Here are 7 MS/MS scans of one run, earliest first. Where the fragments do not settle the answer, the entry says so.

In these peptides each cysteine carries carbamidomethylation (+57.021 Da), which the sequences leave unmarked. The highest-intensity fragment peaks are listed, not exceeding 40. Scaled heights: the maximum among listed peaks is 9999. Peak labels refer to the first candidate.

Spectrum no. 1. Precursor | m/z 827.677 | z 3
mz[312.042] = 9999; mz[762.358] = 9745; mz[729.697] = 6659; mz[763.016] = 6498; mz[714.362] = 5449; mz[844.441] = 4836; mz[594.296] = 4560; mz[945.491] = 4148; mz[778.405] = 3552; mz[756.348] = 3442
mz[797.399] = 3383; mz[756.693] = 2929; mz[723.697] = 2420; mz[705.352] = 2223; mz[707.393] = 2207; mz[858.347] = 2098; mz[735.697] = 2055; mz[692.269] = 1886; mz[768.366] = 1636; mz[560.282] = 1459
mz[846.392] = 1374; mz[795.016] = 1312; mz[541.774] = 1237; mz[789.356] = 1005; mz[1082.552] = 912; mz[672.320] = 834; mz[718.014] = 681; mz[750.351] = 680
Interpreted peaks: 714.362 is y_12(2+), 844.441 is y_7, 594.296 is y_5, 945.491 is y_8, 797.399 is y_14-H3PO4(2+), 705.352 is y_12-H2O(2+), 707.393 is y_6, 692.269 is b_6-H3PO4, 846.392 is y_14(2+), 795.016 is prec-H3PO4(3+), 541.774 is y_9(2+), 789.356 is y_13-NH3(2+), 1082.552 is y_9
Sequences that fit:
#1 GELS[+79.9663]RS[+79.9663]PS[+79.9663]PFTHTHLAQGYR: moderate, 80%
#2 none of these: very low, 20%
Neutral mass: 2480.009 Da

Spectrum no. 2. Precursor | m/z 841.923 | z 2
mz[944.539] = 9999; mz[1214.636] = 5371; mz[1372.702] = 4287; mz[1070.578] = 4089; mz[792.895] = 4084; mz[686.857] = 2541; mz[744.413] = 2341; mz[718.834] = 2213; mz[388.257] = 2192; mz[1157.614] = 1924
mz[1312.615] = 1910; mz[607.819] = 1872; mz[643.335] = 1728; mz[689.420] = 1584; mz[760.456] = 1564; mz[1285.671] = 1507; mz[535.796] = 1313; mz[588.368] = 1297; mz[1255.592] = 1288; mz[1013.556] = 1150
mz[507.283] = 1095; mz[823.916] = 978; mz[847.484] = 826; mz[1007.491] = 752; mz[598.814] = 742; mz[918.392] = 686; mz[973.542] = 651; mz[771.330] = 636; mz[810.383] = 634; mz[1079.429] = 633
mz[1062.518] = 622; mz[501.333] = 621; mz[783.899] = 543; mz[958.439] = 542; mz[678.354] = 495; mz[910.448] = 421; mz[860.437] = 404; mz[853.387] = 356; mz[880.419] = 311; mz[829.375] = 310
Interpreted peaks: 944.539 is y_9, 1214.636 is y_13-H3PO4, 1372.702 is y_15-H3PO4, 1070.578 is y_11-H3PO4, 686.857 is y_15-H3PO4(2+), 388.257 is y_3, 1157.614 is y_12-H3PO4, 1312.615 is y_13, 607.819 is y_13-H3PO4(2+), 643.335 is y_14-H3PO4(2+), 689.420 is y_6, 760.456 is y_7, 1285.671 is y_14-H3PO4, 535.796 is y_11-H3PO4(2+), 588.368 is y_5, 1255.592 is y_12, 1013.556 is y_10-H3PO4, 507.283 is y_10-H3PO4(2+), 847.484 is y_8, 501.333 is y_4
Sequences that fit:
#1 VLSAGSGS[+79.9663]PSATSILQK: very high, 99%
Neutral mass: 1681.831 Da

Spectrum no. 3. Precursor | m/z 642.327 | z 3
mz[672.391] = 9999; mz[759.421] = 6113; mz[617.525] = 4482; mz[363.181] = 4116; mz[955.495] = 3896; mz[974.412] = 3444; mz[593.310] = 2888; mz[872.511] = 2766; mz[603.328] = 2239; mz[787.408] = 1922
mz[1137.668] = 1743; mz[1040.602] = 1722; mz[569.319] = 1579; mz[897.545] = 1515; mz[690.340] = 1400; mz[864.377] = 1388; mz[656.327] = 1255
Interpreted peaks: 672.391 is y_6, 759.421 is y_7, 363.181 is y_3, 955.495 is b_9-H3PO4, 872.511 is y_8, 787.408 is b_7-H3PO4, 1137.668 is y_11, 1040.602 is y_10, 569.319 is y_11(2+), 690.340 is b_6-H3PO4
Sequences that fit:
#1 VETKYS[+79.9663]PPAISPLVSEK: moderate, 80%
#2 VET[+79.9663]KYSPPAISPLVSEK: very low, 10%
Localization is not certain.
Neutral mass: 1923.959 Da

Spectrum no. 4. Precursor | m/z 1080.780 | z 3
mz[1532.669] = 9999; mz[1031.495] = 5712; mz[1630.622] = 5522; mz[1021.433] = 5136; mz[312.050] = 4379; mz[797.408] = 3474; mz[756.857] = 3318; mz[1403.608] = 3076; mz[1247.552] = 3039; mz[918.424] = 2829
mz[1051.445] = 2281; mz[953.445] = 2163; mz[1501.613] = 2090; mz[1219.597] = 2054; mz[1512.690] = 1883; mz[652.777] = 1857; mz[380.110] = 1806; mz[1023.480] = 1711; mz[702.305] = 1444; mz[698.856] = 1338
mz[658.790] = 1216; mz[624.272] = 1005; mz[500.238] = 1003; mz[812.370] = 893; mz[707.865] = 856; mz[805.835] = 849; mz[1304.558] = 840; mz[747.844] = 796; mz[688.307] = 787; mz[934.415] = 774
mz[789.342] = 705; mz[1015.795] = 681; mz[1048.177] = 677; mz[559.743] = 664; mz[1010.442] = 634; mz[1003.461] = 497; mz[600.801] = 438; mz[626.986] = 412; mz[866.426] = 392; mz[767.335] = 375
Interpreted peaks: 1532.669 is b_15-H3PO4, 1630.622 is b_15, 1021.433 is b_10-H3PO4, 797.408 is y_7, 756.857 is y_14-H3PO4(2+), 1403.608 is b_14-H3PO4, 1247.552 is y_11, 1051.445 is y_9, 953.445 is y_9-H3PO4, 1512.690 is y_14-H3PO4, 652.777 is b_13-H3PO4(2+), 702.305 is b_14-H3PO4(2+), 658.790 is y_12-H3PO4(2+), 624.272 is b_12-H3PO4(2+), 500.238 is y_4, 805.835 is y_14(2+), 1304.558 is b_13-H3PO4, 789.342 is b_8, 559.743 is b_11-H3PO4(2+), 866.426 is y_8-H2O
Sequences that fit:
#1 SLGYHGSSYS[+79.9663]PEGVEPVS[+79.9663]PVS[+79.9663]SPSLTHDK: moderate, 65%
#2 S[+79.9663]LGYHGSSYSPEGVEPVS[+79.9663]PVS[+79.9663]SPSLTHDK: very low, 20%
#3 none of these: very low, 15%
Localization is not certain.
Neutral mass: 3239.318 Da

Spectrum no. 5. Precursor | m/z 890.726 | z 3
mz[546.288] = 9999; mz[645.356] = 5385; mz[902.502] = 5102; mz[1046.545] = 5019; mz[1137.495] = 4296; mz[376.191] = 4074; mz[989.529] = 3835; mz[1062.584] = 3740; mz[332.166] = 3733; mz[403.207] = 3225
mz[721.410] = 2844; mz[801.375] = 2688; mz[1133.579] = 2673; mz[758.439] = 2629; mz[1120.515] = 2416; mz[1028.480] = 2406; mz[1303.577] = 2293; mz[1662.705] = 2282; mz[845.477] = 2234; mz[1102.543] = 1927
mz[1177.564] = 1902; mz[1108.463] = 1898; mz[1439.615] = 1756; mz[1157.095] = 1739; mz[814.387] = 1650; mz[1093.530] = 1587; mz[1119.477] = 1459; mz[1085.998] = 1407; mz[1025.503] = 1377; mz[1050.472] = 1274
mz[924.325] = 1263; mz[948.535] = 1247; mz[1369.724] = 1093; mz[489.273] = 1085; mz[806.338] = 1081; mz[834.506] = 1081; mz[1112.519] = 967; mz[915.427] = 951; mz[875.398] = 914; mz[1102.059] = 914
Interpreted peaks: 546.288 is y_5, 645.356 is y_6, 902.502 is y_9, 1046.545 is y_11, 989.529 is y_10, 332.166 is b_3, 403.207 is b_4, 1133.579 is y_12, 758.439 is y_7, 1662.705 is y_17-H3PO4, 845.477 is y_8, 1177.564 is y_24-H3PO4(2+), 1439.615 is b_14-H3PO4, 1025.503 is b_10, 489.273 is y_4
Sequences that fit:
#1 SMLAISGHLDS[+79.9663]DDDSGSGSLVGIDNK: moderate, 80%
#2 SMLAIS[+79.9663]GHLDSDDDSGSGSLVGIDNK: very low, 15%
Localization is not certain.
Neutral mass: 2669.156 Da

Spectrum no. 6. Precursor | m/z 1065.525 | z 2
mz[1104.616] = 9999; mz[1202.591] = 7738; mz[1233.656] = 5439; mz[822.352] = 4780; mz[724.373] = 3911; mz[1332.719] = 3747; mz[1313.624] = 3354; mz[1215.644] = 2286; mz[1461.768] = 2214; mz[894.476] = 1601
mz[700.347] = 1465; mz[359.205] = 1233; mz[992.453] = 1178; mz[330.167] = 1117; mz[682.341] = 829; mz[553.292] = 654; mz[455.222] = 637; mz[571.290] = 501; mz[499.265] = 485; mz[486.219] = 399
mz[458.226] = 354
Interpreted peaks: 1104.616 is y_11-H3PO4, 1202.591 is y_11, 1233.656 is y_12-H3PO4, 822.352 is y_7, 724.373 is y_7-H3PO4, 1332.719 is y_13-H3PO4, 1313.624 is y_12-H2O, 1461.768 is y_14-H3PO4, 894.476 is y_9-H3PO4, 700.347 is b_6, 359.205 is y_3, 992.453 is y_9, 330.167 is b_3, 682.341 is b_6-H2O, 553.292 is b_5-H2O, 499.265 is y_5-H3PO4, 486.219 is internal QEVE
Sequences that fit:
#1 SLELQEVEPLGLPQAS[+79.9663]PSR: very high, 98%
Neutral mass: 2129.035 Da

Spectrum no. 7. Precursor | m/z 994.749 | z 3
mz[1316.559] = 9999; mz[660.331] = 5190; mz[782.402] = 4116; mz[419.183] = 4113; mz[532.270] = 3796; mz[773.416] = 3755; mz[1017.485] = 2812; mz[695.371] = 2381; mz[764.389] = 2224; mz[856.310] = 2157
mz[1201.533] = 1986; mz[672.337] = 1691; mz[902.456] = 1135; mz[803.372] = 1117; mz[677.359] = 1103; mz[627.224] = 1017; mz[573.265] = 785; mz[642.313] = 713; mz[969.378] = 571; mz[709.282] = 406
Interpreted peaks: 1316.559 is y_11-H3PO4, 660.331 is y_5, 419.183 is y_3, 532.270 is y_4, 773.416 is y_6, 1017.485 is y_8, 1201.533 is y_10-H3PO4, 672.337 is b_6, 902.456 is y_7, 573.265 is b_5, 642.313 is y_5-H2O
Sequences that fit:
#1 LMAEQVM[+15.9949]EDEFDLDS[+79.9663]DDELQIDER selected as M+1: high, 90%
Neutral mass: 2981.225 Da (M+1 peak)

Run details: Species: Homo sapiens. This study builds and validates an enrichment method, Response Marker Enrichment Analysis, for inferring the effects of drugs on cancer cells from proteomics data. In this phosphoproteomics set, three acute myeloid leukaemia cell lines (P31/FUJ, MV4-11, HL-60) were treated with cytarabine for 2, 6 or 24 hours or left as controls, in triplicate, to build compound activity marker signatures. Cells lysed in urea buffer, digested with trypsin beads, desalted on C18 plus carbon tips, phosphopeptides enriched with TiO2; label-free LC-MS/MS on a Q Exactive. Recorded for this sample: strain: P31/FUJ; material: acute myeloid leukaemia cell line cells; health: acute myeloid leukaemia; treatment: cytarabine; dose: 2 µM; time: 2 h; extract: phosphopeptide enrichment (TiO2). Proteins were digested with trypsin. The instrument used was Q Exactive.